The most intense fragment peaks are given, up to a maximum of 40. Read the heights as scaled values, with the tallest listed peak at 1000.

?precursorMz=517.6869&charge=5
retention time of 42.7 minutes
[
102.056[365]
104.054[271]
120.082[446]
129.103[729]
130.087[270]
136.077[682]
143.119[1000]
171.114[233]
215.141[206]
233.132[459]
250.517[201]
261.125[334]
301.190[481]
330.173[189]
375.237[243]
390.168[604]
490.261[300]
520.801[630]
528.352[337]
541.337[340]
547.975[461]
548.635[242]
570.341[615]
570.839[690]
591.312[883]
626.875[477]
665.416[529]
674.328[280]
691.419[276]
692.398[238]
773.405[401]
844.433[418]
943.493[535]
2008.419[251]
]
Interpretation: GLKIEMDGVPYEIVDFLHVKPGK
Assignment confidence: 99%
Modifications: none
Elemental formula: C120H190N28O33S
Calculated monoisotopic mass: 2583.3771 Da
Cleavages seen: 11 of 22
Protein: Elongation factor P (efp, A0A4V0YQX5)
Observed mass: 2583.398 Da
Peak assignments:
* 301.190 = y3
* 215.141 = y4 2+
* 528.352 = y5
* 665.416 = y6
* 520.801 = y9 2+
* 570.341 = y10 2+
* 626.875 = y11 2+
* 547.975 = y14 3+
* 171.114 = b2
* 541.337 = b5
* 844.433 = b8
* 943.493 = b9
* 129.103 = y1-H2O
* 130.087 = y1-NH3
* 143.119 = a2
* 233.132 = int PY-CO
* 261.125 = int PY
* 390.168 = int PYE
* 102.056 = Imm-E
* 104.054 = Imm-M
* 120.082 = Imm-F
* 136.077 = Imm-Y
* 570.839 = y10 2+ iso1

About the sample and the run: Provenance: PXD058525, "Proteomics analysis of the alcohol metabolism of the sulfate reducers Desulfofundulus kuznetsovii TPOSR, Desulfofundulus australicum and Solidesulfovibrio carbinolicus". The peptides result from digestion with trypsin. Run on Orbitrap Exploris 480, fragmented with HCD.